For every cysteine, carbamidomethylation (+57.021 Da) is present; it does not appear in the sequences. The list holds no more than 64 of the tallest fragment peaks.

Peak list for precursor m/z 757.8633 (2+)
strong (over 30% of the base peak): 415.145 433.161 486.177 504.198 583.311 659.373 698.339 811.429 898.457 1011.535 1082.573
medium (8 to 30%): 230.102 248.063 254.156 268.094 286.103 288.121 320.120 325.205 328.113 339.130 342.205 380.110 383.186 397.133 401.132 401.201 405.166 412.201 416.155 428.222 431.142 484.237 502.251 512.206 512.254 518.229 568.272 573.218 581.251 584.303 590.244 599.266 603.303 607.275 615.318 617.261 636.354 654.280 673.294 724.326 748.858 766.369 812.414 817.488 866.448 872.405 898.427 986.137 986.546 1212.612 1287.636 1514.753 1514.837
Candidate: DTSEALSLDSSYVK
Certainty: 90%
Other possibilities: -
Mods: none; Chemical formula: C64H103N15O27; Intensity explained: 46%; Bonds covered: 6 of 13
Ions assigned:
b3-H2O	286.103
int(SEA)	288.121
a4	405.166
b4-H2O	415.145
b4	433.161
b5-H2O	486.177
b5	504.198
y5	583.311
b6-H2O	599.266
y6	698.339
parent-H2O 2+	748.858
y7	811.429
y8	898.457
y9	1011.535
y10	1082.573

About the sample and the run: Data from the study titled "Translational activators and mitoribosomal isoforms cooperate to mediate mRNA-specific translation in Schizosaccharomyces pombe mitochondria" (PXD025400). The sample was sourced from Schizosaccharomyces pombe 927. The sample: material: mitochondria; extract: anti-cMyc immunoprecipitate. Proteins were proteolysed with trypsin. The peptides were measured on timsTOF Pro.